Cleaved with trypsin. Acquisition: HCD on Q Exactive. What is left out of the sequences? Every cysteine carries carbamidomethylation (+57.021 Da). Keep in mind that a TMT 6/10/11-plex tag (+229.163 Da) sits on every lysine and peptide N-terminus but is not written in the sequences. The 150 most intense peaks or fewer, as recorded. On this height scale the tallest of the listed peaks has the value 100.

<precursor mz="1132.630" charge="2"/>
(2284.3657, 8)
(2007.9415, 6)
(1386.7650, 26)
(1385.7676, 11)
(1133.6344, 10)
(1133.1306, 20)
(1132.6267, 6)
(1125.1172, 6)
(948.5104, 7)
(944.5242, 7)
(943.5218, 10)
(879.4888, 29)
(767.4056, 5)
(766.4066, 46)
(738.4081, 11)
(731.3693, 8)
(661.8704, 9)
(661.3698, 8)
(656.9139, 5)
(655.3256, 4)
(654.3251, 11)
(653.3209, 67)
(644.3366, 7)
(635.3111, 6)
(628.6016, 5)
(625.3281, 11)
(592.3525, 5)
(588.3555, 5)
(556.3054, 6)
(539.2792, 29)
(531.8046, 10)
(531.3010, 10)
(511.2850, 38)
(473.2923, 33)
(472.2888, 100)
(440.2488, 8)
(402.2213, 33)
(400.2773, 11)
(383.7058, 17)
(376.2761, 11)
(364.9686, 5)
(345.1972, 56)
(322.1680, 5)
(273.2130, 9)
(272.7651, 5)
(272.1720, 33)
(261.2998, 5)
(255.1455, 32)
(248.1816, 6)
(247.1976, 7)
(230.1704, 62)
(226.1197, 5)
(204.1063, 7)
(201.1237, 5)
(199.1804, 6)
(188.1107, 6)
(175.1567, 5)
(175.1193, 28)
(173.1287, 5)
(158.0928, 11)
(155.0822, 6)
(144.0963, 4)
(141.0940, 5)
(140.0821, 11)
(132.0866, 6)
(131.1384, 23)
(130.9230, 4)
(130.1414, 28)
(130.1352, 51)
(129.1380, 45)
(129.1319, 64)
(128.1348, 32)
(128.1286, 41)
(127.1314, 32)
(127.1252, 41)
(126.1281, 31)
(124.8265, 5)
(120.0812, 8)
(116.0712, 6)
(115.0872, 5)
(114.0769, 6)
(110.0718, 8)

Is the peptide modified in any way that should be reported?
Negative.

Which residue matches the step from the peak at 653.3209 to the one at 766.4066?
gap=113.0857; residue=leucine or isoleucine (L/I); residue mass=113.0841

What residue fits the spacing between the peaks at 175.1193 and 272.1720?
Measured gap 97.0527 versus residue mass 97.0528: a match to proline (P).

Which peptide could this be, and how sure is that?
DGHNLISLLEVLSGDSLPR
Estimated probability: 0.99
Runners-up: -

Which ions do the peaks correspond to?
175.1193: y1; 272.1720: y2; 472.2888: y4; 644.3366: y6; 731.3693: y7; 943.5218: y9; 1385.7676: y13; 345.1972: b1; 402.2213: b2; 539.2792: b3; 653.3209: b4; 766.4066: b5; 879.4888: b6; 661.3698: b10 2+; 158.0928: y1-NH3; 255.1455: y2-NH3; 635.3111: b4-H2O; 948.5104: b7-H2O; 511.2850: a3; 625.3281: a4; 738.4081: a5; 1132.6267: precursor 2+; 173.1287: internal IS-CO; 201.1237: internal IS; 110.0718: Imm-H; 230.1704: intact tag; 126.1281: reporter ion; 127.1252: reporter ion; 127.1314: reporter ion; 128.1286: reporter ion; 128.1348: reporter ion; 129.1319: reporter ion; 129.1380: reporter ion; 130.1352: reporter ion; 130.1414: reporter ion; 131.1384: reporter ion; 473.2923: y4 isotope; 654.3251: b4 isotope; 655.3256: b4 2nd isotope; 661.8704: b10 2+ isotope; 767.4056: b5 isotope; 944.5242: y9 isotope

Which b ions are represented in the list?
b1, b2, b3, b4, b5, b6 and b10.